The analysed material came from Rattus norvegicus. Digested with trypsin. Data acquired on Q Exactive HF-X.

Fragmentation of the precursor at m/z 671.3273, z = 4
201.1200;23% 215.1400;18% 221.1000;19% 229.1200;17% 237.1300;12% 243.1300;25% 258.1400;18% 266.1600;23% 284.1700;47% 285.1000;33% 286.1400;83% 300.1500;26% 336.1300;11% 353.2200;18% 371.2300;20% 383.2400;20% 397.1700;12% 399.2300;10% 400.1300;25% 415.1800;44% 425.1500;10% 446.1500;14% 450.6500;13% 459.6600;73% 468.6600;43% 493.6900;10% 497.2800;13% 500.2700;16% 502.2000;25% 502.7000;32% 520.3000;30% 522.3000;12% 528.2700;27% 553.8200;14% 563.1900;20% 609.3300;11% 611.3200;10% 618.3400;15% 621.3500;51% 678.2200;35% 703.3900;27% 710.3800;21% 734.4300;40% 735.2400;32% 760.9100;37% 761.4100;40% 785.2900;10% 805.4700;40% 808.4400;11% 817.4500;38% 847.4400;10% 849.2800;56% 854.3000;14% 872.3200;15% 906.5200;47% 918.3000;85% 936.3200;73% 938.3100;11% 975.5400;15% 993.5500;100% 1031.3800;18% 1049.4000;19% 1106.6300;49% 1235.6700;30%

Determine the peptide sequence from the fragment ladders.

Precursor m/z = 671.3273, charge = 4+, neutral mass = 2681.280 Da.

y ions read from the C-terminal end; the starting point is water plus a proton (19.018):
y2 284.1700: +265.1522 = a gap that fits H + K (order open)
y3 383.2400: +99.0700 = V
y4 520.3000: +137.0600 = H
y5 621.3500: +101.0500 = T
y6 734.4300: +113.0800 = L/I
y7 805.4700: +71.0400 = A
y8 906.5200: +101.0500 = T
y9 993.5500: +87.0300 = S
y10 1106.6300: +113.0800 = L/I
y11 1235.6700: +129.0400 = E
Mass difference, last y ion to MH+: 1446.62 = an unread stretch

b series, N-terminal end first, starting from the mass of a proton (1.007):
b2 285.1000: +284.0927 = a gap that fits H + M(+15.99) (order open)
b3 400.1300: +115.0300 = D
b4 563.1900: +163.0600 = Y
b5 678.2200: +115.0300 = D
b6 735.2400: +57.0200 = G
b7 849.2800: +114.0400 = N
b8 936.3200: +87.0400 = S
b9 1049.4000: +113.0800 = L/I

b 1049.4000 plus y 1235.6700 differs from the neutral mass plus two protons by 398.22 = an unread stretch

Result: [284.0927]DYDGNSL[398.22]ELSTALTHV[265.1522], incomplete where a mass is shown. Read L as L or I.

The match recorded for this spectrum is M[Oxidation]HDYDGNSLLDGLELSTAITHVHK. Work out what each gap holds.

- M[Oxidation]H: calculated 284.094, observed 284.0927
- LDGL: calculated 398.217, observed 398.22
- HK: calculated 265.154, observed 265.1522
Whole peptide: calculated 2681.276 Da, measured 2681.280.

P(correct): 99%
Peak assignments: int IT (215.14), int LD (229.12), y2-H2O (266.16), y2 (284.17), b2 (285.10), int LDG (286.14), b3-CH4SO (336.13), y3 (383.24), b3 (400.13), int DGLE (415.18), b7^2 (425.15), b8-H2O^2 (459.66), b8^2 (468.66), y9^2 (497.28), y4 (520.30), y10^2 (553.82), b4 (563.19), y11-H2O^2 (609.33), y11^2 (618.34), y5 (621.35), b5 (678.22), y13^2 (703.39), y6 (734.43), b6 (735.24), y14^2 (760.91), y14^2 13C (761.41), b7-CH4SO (785.29), y7 (805.47), y15-H2O^2 (808.44), y15^2 (817.45), b7 (849.28), b8-CH4SO (872.32), y8 (906.52), b8-H2O (918.30), b8 (936.32), y9-H2O (975.54), y9 (993.55), b9-H2O (1031.38), b9 (1049.40), y10 (1106.63), y11 (1235.67)